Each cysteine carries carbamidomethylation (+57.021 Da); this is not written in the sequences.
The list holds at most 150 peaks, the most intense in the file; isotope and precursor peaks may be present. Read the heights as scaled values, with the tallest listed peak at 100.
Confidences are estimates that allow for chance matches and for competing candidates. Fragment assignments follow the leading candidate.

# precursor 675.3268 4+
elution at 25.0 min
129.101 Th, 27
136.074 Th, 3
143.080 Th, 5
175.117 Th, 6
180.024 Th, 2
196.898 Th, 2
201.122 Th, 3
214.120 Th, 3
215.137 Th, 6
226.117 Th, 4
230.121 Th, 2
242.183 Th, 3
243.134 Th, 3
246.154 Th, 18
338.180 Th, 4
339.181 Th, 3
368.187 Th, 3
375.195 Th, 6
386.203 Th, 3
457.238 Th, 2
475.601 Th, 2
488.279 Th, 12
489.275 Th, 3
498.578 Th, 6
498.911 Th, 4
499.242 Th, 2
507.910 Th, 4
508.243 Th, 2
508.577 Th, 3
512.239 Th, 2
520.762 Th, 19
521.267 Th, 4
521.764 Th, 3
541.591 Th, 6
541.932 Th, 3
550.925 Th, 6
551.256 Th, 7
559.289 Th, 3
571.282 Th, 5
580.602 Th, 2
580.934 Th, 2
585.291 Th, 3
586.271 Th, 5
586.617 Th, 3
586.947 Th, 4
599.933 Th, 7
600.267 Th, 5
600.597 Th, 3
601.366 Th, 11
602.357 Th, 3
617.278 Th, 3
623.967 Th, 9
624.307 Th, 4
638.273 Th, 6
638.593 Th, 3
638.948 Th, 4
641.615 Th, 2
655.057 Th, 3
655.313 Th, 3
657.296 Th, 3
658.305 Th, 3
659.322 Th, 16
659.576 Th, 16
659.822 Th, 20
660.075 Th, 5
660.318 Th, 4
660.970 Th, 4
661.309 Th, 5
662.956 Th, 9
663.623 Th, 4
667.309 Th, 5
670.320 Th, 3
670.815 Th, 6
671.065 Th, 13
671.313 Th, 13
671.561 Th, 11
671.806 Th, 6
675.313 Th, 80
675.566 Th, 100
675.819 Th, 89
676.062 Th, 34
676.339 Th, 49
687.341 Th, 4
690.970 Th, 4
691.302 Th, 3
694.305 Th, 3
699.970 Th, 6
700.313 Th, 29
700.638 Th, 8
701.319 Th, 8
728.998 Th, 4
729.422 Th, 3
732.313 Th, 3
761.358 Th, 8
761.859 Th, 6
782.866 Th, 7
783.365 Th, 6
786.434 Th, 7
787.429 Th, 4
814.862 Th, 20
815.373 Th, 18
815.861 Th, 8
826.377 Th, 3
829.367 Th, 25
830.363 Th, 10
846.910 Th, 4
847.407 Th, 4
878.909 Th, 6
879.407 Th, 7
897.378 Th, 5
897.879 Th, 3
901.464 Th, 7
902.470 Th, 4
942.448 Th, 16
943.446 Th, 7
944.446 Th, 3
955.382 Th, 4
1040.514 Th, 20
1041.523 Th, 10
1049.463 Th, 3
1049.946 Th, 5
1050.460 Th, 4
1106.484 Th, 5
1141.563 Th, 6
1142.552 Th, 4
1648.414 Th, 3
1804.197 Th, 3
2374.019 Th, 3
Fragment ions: y1 +R (175.117) | y2 +A (246.154) | y3 +E (375.195) | y4 +I (488.279) | y5 +L (601.366) | y6 +Q (729.422) | y7 +G (786.434) | y8 +D (901.464) | y14²⁺ (814.862) | y15²⁺ +K (878.909) | y15³⁺ (586.271) | y16³⁺ +L (623.967) | y19³⁺ +ADE (728.998) | b5 (585.291) | b6 +D (700.313) | b7 +E (829.367) | b8 +L (942.448) | b13²⁺ (761.358) | b13³⁺ (507.910) | b14³⁺ +E (550.925) | b15³⁺ +M(ox) (599.933) | b16³⁺ +D (638.273) | b17³⁺ +G (657.296) | b18²⁺ +Q (1049.463) | b18³⁺ (699.970) | y14-CH4SO²⁺ (782.866) | y15-CH4SO²⁺ (846.910) | b3-NH3 (368.187) | precursor-CH4SO⁴⁺ (659.322) | precursor-H2O⁴⁺ (670.815) | precursor-NH3⁴⁺ (671.065) | precursor⁴⁺ (675.313) | internal EL-CO (215.137) | internal LK (242.183) | internal EL (243.134) | b13³⁺ isotope (508.243) | b13³⁺ 2nd isotope (508.577) | b14³⁺ isotope (551.256) | b15³⁺ isotope (600.267) | b15³⁺ 2nd isotope (600.597) | precursor-CH4SO⁴⁺ isotope (659.576) | precursor-CH4SO⁴⁺ 2nd isotope (659.822) | precursor-CH4SO⁴⁺ 3rd isotope (660.075) | precursor-NH3⁴⁺ isotope (671.313) | precursor-NH3⁴⁺ 2nd isotope (671.561) | precursor⁴⁺ isotope (675.566) | precursor⁴⁺ 2nd isotope (675.819) | b6 isotope (701.319) | b13²⁺ isotope (761.859) | y14-CH4SO²⁺ isotope (783.365) | b7 isotope (830.363) | y15-CH4SO²⁺ isotope (847.407) | y15²⁺ isotope (879.407) | y8 isotope (902.470) | b8 isotope (943.446) | b8 2nd isotope (944.446)
Proposed sequence: LRDEADELKGQEHEM(ox)DGQLIEAR
Est. probability: 0.99
Alternatives: none found
Molecular formula: C110H180N34O43S
Intensity explained: 62%
Bond coverage: 16 of 22
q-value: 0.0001
Source protein: Structural maintenance of chromosomes protein 4 (smc-4, Q20060)
Position in protein: 799-821
Protein's organism: Caenorhabditis elegans
Order not shown by the fragments: L1-E4, G10-H13

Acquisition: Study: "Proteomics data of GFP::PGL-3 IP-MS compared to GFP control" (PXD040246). The sample was taken from Caenorhabditis elegans. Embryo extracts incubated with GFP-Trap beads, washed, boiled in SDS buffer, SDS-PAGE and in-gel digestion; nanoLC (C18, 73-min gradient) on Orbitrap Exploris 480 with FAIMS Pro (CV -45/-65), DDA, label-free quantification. Conditions of this sample: material: embryos; treatment: heat stress (26 °C); extract: GFP-Trap immunoprecipitation. The enzyme used for digestion was trypsin. Tandem mass spectra were obtained on Orbitrap Exploris 480 by means of HCD fragmentation.